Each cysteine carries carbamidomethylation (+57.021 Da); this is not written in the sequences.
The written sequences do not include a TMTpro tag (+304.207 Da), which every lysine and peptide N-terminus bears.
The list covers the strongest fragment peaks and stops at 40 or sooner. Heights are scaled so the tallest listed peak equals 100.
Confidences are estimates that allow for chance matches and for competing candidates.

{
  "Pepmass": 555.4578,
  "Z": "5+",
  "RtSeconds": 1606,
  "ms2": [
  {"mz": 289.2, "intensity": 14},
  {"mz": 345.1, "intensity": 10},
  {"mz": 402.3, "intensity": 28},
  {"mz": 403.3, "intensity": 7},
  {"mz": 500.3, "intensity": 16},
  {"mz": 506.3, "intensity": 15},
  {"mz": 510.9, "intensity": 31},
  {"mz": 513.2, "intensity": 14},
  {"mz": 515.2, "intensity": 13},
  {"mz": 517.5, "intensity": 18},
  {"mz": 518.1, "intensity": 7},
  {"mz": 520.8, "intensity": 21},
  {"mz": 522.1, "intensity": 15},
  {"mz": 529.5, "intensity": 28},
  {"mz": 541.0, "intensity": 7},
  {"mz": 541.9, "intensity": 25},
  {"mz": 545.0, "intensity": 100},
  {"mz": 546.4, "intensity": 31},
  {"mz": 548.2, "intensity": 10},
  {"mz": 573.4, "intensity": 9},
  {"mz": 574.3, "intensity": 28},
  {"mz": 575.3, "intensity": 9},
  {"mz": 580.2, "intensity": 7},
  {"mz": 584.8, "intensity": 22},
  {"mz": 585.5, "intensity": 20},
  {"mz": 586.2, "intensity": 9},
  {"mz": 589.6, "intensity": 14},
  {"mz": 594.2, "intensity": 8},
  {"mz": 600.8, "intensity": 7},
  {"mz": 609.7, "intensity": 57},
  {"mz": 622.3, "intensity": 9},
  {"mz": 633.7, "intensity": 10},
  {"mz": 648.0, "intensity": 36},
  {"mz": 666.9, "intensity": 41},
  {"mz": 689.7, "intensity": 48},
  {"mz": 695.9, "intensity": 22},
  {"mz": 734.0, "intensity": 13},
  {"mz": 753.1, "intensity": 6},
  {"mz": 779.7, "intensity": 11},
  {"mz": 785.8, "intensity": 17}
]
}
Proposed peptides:
  SHLAEDSQTHSADAADGSDGDLNR, probability 90%
Theoretical neutral mass: 2772.2508 Da | Precursor mass error: +0.7 ppm | Neutral mass: 2772.253 Da | Residues the ladder does not order: S1-H2, L3-A15, N23-R24
Assignments: 289.2 y2; 402.3 y3; 403.3 y3 M+1; 517.5 y4; 529.5 b2; 574.3 y5; 575.3 y5 M+1; 609.7 b15 3+; 648.0 b16 3+; 666.9 b17 3+; 689.7 y6; 753.1 b20 3+

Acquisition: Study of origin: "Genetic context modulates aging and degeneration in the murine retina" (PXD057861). Sampled organism(s): Mus musculus. Conditions of this sample: material: retina; mixed conditions: nine mouse strains at 4, 12 and 18 months, both sexes, plus pooled carrier channel. The digesting enzyme was trypsin. Note that the data were acquired on Orbitrap Eclipse with CID fragmentation. Fragments were measured at unit resolution, so match them within 0.5 m/z.